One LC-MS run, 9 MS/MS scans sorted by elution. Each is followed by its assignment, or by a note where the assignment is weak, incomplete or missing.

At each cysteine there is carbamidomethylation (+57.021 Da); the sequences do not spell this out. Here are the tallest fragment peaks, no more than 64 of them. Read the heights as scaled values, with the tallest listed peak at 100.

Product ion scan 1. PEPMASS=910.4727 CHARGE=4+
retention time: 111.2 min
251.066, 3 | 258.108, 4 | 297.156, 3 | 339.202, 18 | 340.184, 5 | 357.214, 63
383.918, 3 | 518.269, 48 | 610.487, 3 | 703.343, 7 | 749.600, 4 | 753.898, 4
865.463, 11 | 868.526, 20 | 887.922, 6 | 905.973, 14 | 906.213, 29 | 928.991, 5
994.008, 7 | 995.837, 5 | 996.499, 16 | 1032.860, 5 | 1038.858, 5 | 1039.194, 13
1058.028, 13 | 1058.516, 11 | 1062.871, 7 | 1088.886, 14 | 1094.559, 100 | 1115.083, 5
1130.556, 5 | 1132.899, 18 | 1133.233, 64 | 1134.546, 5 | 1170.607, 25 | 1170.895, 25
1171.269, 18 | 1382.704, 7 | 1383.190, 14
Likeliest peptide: KLDPAQSASRENLLEEQGSIALRQEQIDNQTR with an M+1 precursor (fairly high, 90%)
Peaks accounted for:
251.066, 3 (?) | 258.108, 4 (int EQ) | 297.156, 3 (int PAQ) | 339.202, 18 (b3-H2O) | 340.184, 5 (b3-NH3) | 357.214, 63 (b3)
383.918, 3 (?) | 518.269, 48 (y4) | 610.487, 3 (?) | 703.343, 7 (?) | 749.600, 4 (?) | 753.898, 4 (b14-NH3(2+))
865.463, 11 (?) | 868.526, 20 (?) | 887.922, 6 (?) | 905.973, 14 (parent-NH3(4+)) | 906.213, 29 (?) | 928.991, 5 (y16(2+))
994.008, 7 (?) | 995.837, 5 (y26(3+)) | 996.499, 16 (?) | 1032.860, 5 (?) | 1038.858, 5 (?) | 1039.194, 13 (?)
1058.028, 13 (y18(2+)) | 1058.516, 11 (?) | 1062.871, 7 (?) | 1088.886, 14 (?) | 1094.559, 100 (y29(3+)) | 1115.083, 5 (?)
1130.556, 5 (?) | 1132.899, 18 (y30(3+)) | 1133.233, 64 (y30(3+) M+1) | 1134.546, 5 (?) | 1170.607, 25 (y31(3+)) | 1170.895, 25 (?)
1171.269, 18 (?) | 1382.704, 7 (b25(2+)) | 1383.190, 14 (?)

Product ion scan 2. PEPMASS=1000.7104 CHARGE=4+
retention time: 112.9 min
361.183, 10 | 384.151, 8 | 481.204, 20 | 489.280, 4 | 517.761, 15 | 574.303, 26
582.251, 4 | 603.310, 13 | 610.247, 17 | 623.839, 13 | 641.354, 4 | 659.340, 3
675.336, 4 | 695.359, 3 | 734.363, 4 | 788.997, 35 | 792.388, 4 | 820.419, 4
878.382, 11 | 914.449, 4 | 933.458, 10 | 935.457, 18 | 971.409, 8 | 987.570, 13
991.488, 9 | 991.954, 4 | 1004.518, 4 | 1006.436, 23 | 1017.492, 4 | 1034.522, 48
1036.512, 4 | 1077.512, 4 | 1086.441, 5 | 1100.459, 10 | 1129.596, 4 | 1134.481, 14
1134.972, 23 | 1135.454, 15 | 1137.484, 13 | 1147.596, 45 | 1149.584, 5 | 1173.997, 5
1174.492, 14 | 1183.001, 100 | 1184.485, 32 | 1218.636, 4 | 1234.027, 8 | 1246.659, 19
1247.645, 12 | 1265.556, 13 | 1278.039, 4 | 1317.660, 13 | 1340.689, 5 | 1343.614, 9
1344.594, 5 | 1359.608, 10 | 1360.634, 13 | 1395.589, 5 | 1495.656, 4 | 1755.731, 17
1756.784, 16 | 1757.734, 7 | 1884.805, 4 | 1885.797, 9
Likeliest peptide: LETYKNADVLVAESTPPGNDEPYTEQMGNCGEKGER with an M+1 precursor (fairly high, 90%)
Peaks accounted for:
361.183, 10 (y3) | 384.151, 8 (int PGND) | 481.204, 20 (int PPGND) | 489.280, 4 (y4) | 517.761, 15 (b9(2+)) | 574.303, 26 (b10(2+))
582.251, 4 (?) | 603.310, 13 (?) | 610.247, 17 (int PPGNDE) | 623.839, 13 (b11(2+)) | 641.354, 4 (?) | 659.340, 3 (?)
675.336, 4 (y6) | 695.359, 3 (?) | 734.363, 4 (?) | 788.997, 35 (y21(3+)) | 792.388, 4 (?) | 820.419, 4 (b7)
878.382, 11 (y15(2+)) | 914.449, 4 (?) | 933.458, 10 (?) | 935.457, 18 (b8) | 971.409, 8 (?) | 987.570, 13 (?)
991.488, 9 (b19-H2O(2+)) | 991.954, 4 (?) | 1004.518, 4 (?) | 1006.436, 23 (y9) | 1017.492, 4 (b9-NH3) | 1034.522, 48 (b9)
1036.512, 4 (?) | 1077.512, 4 (?) | 1086.441, 5 (?) | 1100.459, 10 (?) | 1129.596, 4 (b10-H2O) | 1134.481, 14 (y20(2+))
1134.972, 23 (?) | 1135.454, 15 (?) | 1137.484, 13 (y10) | 1147.596, 45 (b10) | 1149.584, 5 (?) | 1173.997, 5 (y21-H2O(2+))
1174.492, 14 (y21-NH3(2+)) | 1183.001, 100 (y21(2+)) | 1184.485, 32 (?) | 1218.636, 4 (?) | 1234.027, 8 (?) | 1246.659, 19 (b11)
1247.645, 12 (?) | 1265.556, 13 (y11) | 1278.039, 4 (?) | 1317.660, 13 (?) | 1340.689, 5 (?) | 1343.614, 9 (?)
1344.594, 5 (?) | 1359.608, 10 (?) | 1360.634, 13 (?) | 1395.589, 5 (?) | 1495.656, 4 (y13) | 1755.731, 17 (y15)
1756.784, 16 (?) | 1757.734, 7 (?) | 1884.805, 4 (y16) | 1885.797, 9 (y16 M+1)

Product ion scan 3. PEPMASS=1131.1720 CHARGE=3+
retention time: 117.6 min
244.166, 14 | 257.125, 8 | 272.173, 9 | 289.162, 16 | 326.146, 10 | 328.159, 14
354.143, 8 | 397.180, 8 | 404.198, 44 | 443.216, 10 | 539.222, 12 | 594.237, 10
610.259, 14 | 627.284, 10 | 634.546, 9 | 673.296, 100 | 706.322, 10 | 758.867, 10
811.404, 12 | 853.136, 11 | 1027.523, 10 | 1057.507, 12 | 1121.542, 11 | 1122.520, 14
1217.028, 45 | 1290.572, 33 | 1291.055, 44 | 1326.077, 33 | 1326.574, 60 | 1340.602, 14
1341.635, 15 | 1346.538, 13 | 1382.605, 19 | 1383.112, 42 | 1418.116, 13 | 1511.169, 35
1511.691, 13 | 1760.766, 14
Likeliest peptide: GGGQAANALAFGNSWQEETRPGCGATEPGDCPK with an M+1 precursor (fairly high, 90%)
Peaks accounted for:
244.166, 14 (y2) | 257.125, 8 (int GQA) | 272.173, 9 (?) | 289.162, 16 (?) | 326.146, 10 (?) | 328.159, 14 (?)
354.143, 8 (b5-NH3) | 397.180, 8 (?) | 404.198, 44 (y3) | 443.216, 10 (?) | 539.222, 12 (b7-NH3) | 594.237, 10 (?)
610.259, 14 (b8-NH3) | 627.284, 10 (b8) | 634.546, 9 (?) | 673.296, 100 (y6) | 706.322, 10 (?) | 758.867, 10 (?)
811.404, 12 (b10) | 853.136, 11 (?) | 1027.523, 10 (?) | 1057.507, 12 (?) | 1121.542, 11 (?) | 1122.520, 14 (?)
1217.028, 45 (y22(2+)) | 1290.572, 33 (y23(2+)) | 1291.055, 44 (?) | 1326.077, 33 (y24(2+)) | 1326.574, 60 (y24(2+) M+1) | 1340.602, 14 (?)
1341.635, 15 (?) | 1346.538, 13 (?) | 1382.605, 19 (y25(2+)) | 1383.112, 42 (y25(2+) M+1) | 1418.116, 13 (y26(2+)) | 1511.169, 35 (?)
1511.691, 13 (?) | 1760.766, 14 (?)

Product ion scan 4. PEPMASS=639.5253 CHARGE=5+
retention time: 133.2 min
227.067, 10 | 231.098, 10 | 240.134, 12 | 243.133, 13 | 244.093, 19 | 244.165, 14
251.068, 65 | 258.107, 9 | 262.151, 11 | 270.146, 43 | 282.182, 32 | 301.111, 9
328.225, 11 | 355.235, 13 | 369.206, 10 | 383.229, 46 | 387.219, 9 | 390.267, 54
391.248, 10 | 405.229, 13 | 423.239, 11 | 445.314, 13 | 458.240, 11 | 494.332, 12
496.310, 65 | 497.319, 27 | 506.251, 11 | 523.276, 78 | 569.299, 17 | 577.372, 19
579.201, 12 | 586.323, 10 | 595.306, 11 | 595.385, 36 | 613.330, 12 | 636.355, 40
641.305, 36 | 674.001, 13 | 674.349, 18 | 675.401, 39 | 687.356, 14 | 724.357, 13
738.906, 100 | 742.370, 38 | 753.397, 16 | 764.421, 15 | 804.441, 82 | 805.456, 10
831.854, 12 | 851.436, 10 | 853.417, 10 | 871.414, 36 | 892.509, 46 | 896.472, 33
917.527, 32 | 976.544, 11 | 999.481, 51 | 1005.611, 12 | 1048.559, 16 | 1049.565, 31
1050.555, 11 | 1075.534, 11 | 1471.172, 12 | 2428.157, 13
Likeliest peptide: TPALIVYGDQDPMGQTSFEHLKQLPNHR with an M+1 precursor (fairly high, 90%)
Peaks accounted for:
227.067, 10 (?) | 231.098, 10 (?) | 240.134, 12 (?) | 243.133, 13 (?) | 244.093, 19 (?) | 244.165, 14 (?)
251.068, 65 (?) | 258.107, 9 (?) | 262.151, 11 (?) | 270.146, 43 (b3) | 282.182, 32 (int PAL) | 301.111, 9 (?)
328.225, 11 (?) | 355.235, 13 (a4) | 369.206, 10 (?) | 383.229, 46 (b4) | 387.219, 9 (?) | 390.267, 54 (?)
391.248, 10 (?) | 405.229, 13 (?) | 423.239, 11 (?) | 445.314, 13 (?) | 458.240, 11 (?) | 494.332, 12 (int PALIV)
496.310, 65 (b5) | 497.319, 27 (?) | 506.251, 11 (y4-NH3) | 523.276, 78 (y4) | 569.299, 17 (?) | 577.372, 19 (b6-H2O)
579.201, 12 (?) | 586.323, 10 (?) | 595.306, 11 (?) | 595.385, 36 (b6) | 613.330, 12 (?) | 636.355, 40 (y5)
641.305, 36 (?) | 674.001, 13 (y17(3+)) | 674.349, 18 (?) | 675.401, 39 (?) | 687.356, 14 (?) | 724.357, 13 (?)
738.906, 100 (?) | 742.370, 38 (?) | 753.397, 16 (y12(2+)) | 764.421, 15 (y6) | 804.441, 82 (?) | 805.456, 10 (?)
831.854, 12 (?) | 851.436, 10 (?) | 853.417, 10 (?) | 871.414, 36 (?) | 892.509, 46 (y7) | 896.472, 33 (y15(2+))
917.527, 32 (?) | 976.544, 11 (?) | 999.481, 51 (?) | 1005.611, 12 (y8) | 1048.559, 16 (?) | 1049.565, 31 (?)
1050.555, 11 (?) | 1075.534, 11 (?) | 1471.172, 12 (?) | 2428.157, 13 (?)

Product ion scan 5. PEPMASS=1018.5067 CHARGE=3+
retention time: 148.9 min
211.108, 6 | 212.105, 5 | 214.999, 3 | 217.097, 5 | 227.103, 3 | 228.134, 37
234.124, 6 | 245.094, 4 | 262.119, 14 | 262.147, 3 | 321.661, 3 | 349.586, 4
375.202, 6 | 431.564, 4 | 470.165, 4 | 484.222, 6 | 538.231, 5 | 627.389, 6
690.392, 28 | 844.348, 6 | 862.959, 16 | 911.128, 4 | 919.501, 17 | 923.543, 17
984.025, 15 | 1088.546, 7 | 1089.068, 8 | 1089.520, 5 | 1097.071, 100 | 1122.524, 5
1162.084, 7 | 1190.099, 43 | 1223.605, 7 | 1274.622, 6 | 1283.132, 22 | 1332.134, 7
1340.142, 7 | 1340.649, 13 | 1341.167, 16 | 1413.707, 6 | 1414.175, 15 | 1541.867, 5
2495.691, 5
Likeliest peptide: LNFNGEGEPEELMVDNWRPAQPLKNR (fairly high, 90%)
Peaks accounted for:
211.108, 6 (b2-NH3) | 212.105, 5 (?) | 214.999, 3 (?) | 217.097, 5 (?) | 227.103, 3 (int EP) | 228.134, 37 (b2)
234.124, 6 (int NF-CO) | 245.094, 4 (?) | 262.119, 14 (int NF) | 262.147, 3 (?) | 321.661, 3 (?) | 349.586, 4 (?)
375.202, 6 (b3) | 431.564, 4 (?) | 470.165, 4 (?) | 484.222, 6 (?) | 538.231, 5 (?) | 627.389, 6 (y5)
690.392, 28 (y11(2+)) | 844.348, 6 (b8-NH3) | 862.959, 16 (y14(2+)) | 911.128, 4 (?) | 919.501, 17 (y15(2+)) | 923.543, 17 (y8)
984.025, 15 (y16(2+)) | 1088.546, 7 (y18-NH3(2+)) | 1089.068, 8 (?) | 1089.520, 5 (?) | 1097.071, 100 (y18(2+)) | 1122.524, 5 (?)
1162.084, 7 (?) | 1190.099, 43 (y20(2+)) | 1223.605, 7 (?) | 1274.622, 6 (y22-NH3(2+)) | 1283.132, 22 (y22(2+)) | 1332.134, 7 (?)
1340.142, 7 (y23(2+)) | 1340.649, 13 (y23(2+) M+1) | 1341.167, 16 (?) | 1413.707, 6 (y24(2+)) | 1414.175, 15 (?) | 1541.867, 5 (?)
2495.691, 5 (?)

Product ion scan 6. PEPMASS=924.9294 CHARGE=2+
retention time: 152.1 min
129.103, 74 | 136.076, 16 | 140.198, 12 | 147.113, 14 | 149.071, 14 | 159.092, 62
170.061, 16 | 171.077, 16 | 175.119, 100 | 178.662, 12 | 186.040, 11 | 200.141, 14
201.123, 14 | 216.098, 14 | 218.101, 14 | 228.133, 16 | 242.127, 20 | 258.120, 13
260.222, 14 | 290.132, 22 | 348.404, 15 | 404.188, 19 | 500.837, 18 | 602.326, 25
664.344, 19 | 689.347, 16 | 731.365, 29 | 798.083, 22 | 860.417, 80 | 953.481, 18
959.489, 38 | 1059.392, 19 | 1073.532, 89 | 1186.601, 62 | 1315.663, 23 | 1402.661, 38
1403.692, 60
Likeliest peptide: WMQ[Deamidated]SELNVEEVVNDR (medium, 70%); or WMQSELNVEEVVNDR with an M+1 precursor (very low, 25%)
The 1 Da shift has two readings: isotope or deamidation.
Peaks accounted for (best match):
129.103, 74 (?) | 136.076, 16 (?) | 140.198, 12 (?) | 147.113, 14 (?) | 149.071, 14 (?) | 159.092, 62 (immonium W)
170.061, 16 (?) | 171.077, 16 (?) | 175.119, 100 (y1) | 178.662, 12 (?) | 186.040, 11 (?) | 200.141, 14 (int LN-CO)
201.123, 14 (?) | 216.098, 14 (?) | 218.101, 14 (?) | 228.133, 16 (int LN) | 242.127, 20 (?) | 258.120, 13 (?)
260.222, 14 (?) | 290.132, 22 (a2) | 348.404, 15 (?) | 404.188, 19 (y3) | 500.837, 18 (?) | 602.326, 25 (y5)
664.344, 19 (?) | 689.347, 16 (?) | 731.365, 29 (y6) | 798.083, 22 (?) | 860.417, 80 (y7) | 953.481, 18 (?)
959.489, 38 (y8) | 1059.392, 19 (?) | 1073.532, 89 (y9) | 1186.601, 62 (y10) | 1315.663, 23 (y11) | 1402.661, 38 (y12)
1403.692, 60 (?)

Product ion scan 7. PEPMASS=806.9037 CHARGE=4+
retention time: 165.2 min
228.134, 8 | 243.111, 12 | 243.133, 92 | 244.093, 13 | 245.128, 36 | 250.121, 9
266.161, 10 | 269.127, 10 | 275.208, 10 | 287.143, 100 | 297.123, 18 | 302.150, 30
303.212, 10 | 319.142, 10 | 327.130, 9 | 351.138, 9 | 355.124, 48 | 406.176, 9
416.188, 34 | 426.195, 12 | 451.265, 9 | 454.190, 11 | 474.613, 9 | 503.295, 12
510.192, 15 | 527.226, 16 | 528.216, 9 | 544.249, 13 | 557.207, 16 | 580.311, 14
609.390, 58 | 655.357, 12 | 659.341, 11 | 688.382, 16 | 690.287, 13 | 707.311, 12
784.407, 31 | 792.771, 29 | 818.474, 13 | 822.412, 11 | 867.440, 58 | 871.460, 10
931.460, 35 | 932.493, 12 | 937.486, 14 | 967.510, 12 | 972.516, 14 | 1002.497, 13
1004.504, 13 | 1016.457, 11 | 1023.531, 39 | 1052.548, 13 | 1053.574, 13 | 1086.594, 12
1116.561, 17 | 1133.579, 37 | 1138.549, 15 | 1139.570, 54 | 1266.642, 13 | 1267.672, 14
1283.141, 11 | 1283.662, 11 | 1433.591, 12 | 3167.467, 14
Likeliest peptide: [Acetyl]-MIEPFGNQYIVARPVYSTNAFEENHKK (fairly high, 90%)
Peaks accounted for:
228.134, 8 (?) | 243.111, 12 (?) | 243.133, 92 (?) | 244.093, 13 (?) | 245.128, 36 (?) | 250.121, 9 (?)
266.161, 10 (?) | 269.127, 10 (b2-H2O) | 275.208, 10 (y2) | 287.143, 100 (b2) | 297.123, 18 (?) | 302.150, 30 (int PFG)
303.212, 10 (?) | 319.142, 10 (int FGN) | 327.130, 9 (?) | 351.138, 9 (?) | 355.124, 48 (?) | 406.176, 9 (?)
416.188, 34 (b3) | 426.195, 12 (?) | 451.265, 9 (?) | 454.190, 11 (?) | 474.613, 9 (?) | 503.295, 12 (?)
510.192, 15 (int EENH) | 527.226, 16 (?) | 528.216, 9 (?) | 544.249, 13 (int PFGNQ) | 557.207, 16 (?) | 580.311, 14 (?)
609.390, 58 (?) | 655.357, 12 (y5) | 659.341, 11 (?) | 688.382, 16 (?) | 690.287, 13 (?) | 707.311, 12 (int PFGNQY)
784.407, 31 (y6) | 792.771, 29 (?) | 818.474, 13 (?) | 822.412, 11 (?) | 867.440, 58 (?) | 871.460, 10 (?)
931.460, 35 (y7) | 932.493, 12 (?) | 937.486, 14 (?) | 967.510, 12 (?) | 972.516, 14 (?) | 1002.497, 13 (y8)
1004.504, 13 (b17(2+)) | 1016.457, 11 (?) | 1023.531, 39 (?) | 1052.548, 13 (?) | 1053.574, 13 (?) | 1086.594, 12 (?)
1116.561, 17 (y9) | 1133.579, 37 (y19(2+)) | 1138.549, 15 (b20-H2O(2+)) | 1139.570, 54 (?) | 1266.642, 13 (?) | 1267.672, 14 (?)
1283.141, 11 (y22(2+)) | 1283.662, 11 (?) | 1433.591, 12 (?) | 3167.467, 14 (?)

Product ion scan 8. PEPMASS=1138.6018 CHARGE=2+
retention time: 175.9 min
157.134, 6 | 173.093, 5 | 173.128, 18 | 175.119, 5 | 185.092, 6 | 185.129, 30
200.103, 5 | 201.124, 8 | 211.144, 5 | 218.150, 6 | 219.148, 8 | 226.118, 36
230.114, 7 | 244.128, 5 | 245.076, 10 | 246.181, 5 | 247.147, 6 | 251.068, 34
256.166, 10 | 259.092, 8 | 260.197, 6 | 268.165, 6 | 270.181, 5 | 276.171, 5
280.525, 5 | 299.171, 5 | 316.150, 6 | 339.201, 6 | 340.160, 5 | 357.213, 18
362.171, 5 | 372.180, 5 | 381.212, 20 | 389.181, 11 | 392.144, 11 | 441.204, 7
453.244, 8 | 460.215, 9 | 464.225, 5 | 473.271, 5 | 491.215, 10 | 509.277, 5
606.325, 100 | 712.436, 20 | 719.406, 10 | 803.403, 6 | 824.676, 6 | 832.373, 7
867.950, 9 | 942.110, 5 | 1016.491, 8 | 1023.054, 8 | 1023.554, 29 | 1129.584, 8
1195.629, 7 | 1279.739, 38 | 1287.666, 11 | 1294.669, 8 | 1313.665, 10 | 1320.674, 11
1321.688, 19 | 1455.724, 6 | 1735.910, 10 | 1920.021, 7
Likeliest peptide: LAATPSPGASQVYEALLPQYAK with an M+1 precursor (medium, 80%); or LAATPSPGASQ[Deamidated]VYEALLPQYAK (very low, 5%)
The 1 Da shift has two readings: isotope or deamidation.
Peaks accounted for (best match):
157.134, 6 (a2) | 173.093, 5 (?) | 173.128, 18 (?) | 175.119, 5 (?) | 185.092, 6 (?) | 185.129, 30 (b2)
200.103, 5 (?) | 201.124, 8 (y2-NH3) | 211.144, 5 (?) | 218.150, 6 (y2) | 219.148, 8 (?) | 226.118, 36 (int PGA)
230.114, 7 (?) | 244.128, 5 (int AAT) | 245.076, 10 (?) | 246.181, 5 (?) | 247.147, 6 (?) | 251.068, 34 (?)
256.166, 10 (b3) | 259.092, 8 (?) | 260.197, 6 (?) | 268.165, 6 (?) | 270.181, 5 (?) | 276.171, 5 (?)
280.525, 5 (?) | 299.171, 5 (?) | 316.150, 6 (?) | 339.201, 6 (b4-H2O) | 340.160, 5 (?) | 357.213, 18 (b4)
362.171, 5 (?) | 372.180, 5 (?) | 381.212, 20 (y3) | 389.181, 11 (int PQY) | 392.144, 11 (?) | 441.204, 7 (?)
453.244, 8 (?) | 460.215, 9 (?) | 464.225, 5 (?) | 473.271, 5 (?) | 491.215, 10 (?) | 509.277, 5 (y4)
606.325, 100 (y5) | 712.436, 20 (?) | 719.406, 10 (y6) | 803.403, 6 (?) | 824.676, 6 (?) | 832.373, 7 (?)
867.950, 9 (y16(2+)) | 942.110, 5 (?) | 1016.491, 8 (?) | 1023.054, 8 (?) | 1023.554, 29 (?) | 1129.584, 8 (parent-NH3(2+))
1195.629, 7 (y10) | 1279.739, 38 (?) | 1287.666, 11 (?) | 1294.669, 8 (?) | 1313.665, 10 (?) | 1320.674, 11 (?)
1321.688, 19 (?) | 1455.724, 6 (?) | 1735.910, 10 (?) | 1920.021, 7 (?)

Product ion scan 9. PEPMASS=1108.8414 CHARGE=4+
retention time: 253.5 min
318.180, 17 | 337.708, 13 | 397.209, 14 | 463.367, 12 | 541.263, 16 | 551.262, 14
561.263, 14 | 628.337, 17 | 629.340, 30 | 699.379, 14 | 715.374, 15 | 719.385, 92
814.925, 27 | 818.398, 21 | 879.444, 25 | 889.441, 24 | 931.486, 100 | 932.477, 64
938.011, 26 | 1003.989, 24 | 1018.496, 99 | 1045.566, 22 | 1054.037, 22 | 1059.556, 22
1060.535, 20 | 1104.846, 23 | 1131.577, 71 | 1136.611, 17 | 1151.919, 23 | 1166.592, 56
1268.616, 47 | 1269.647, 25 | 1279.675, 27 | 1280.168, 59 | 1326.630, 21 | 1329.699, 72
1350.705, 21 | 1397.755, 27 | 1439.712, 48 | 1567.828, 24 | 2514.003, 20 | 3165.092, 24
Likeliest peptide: VFAENKEIQKLAEQFVLLNLVYETTDKHLSPDGQYVPR (fairly high, 90%)
Peaks accounted for:
318.180, 17 (b3) | 337.708, 13 (?) | 397.209, 14 (?) | 463.367, 12 (?) | 541.263, 16 (?) | 551.262, 14 (?)
561.263, 14 (b5) | 628.337, 17 (?) | 629.340, 30 (?) | 699.379, 14 (?) | 715.374, 15 (?) | 719.385, 92 (y6)
814.925, 27 (b14(2+)) | 818.398, 21 (b7) | 879.444, 25 (?) | 889.441, 24 (?) | 931.486, 100 (b8) | 932.477, 64 (?)
938.011, 26 (b16(2+)) | 1003.989, 24 (?) | 1018.496, 99 (y9) | 1045.566, 22 (?) | 1054.037, 22 (?) | 1059.556, 22 (b9)
1060.535, 20 (?) | 1104.846, 23 (?) | 1131.577, 71 (y10) | 1136.611, 17 (?) | 1151.919, 23 (?) | 1166.592, 56 (y20(2+))
1268.616, 47 (y11) | 1269.647, 25 (?) | 1279.675, 27 (y22(2+)) | 1280.168, 59 (y22(2+) M+1) | 1326.630, 21 (?) | 1329.699, 72 (?)
1350.705, 21 (?) | 1397.755, 27 (?) | 1439.712, 48 (?) | 1567.828, 24 (?) | 2514.003, 20 (?) | 3165.092, 24 (?)

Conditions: The sample material stems from Homo sapiens. Sample details: material: colon mucosa biopsy; clinical group: rheumatoid arthritis, gastrointestinal healthy; method: label-free LC-MS/MS, Q Exactive Plus, positive DDA. Digested with trypsin. Peptide fragmentation: HCD.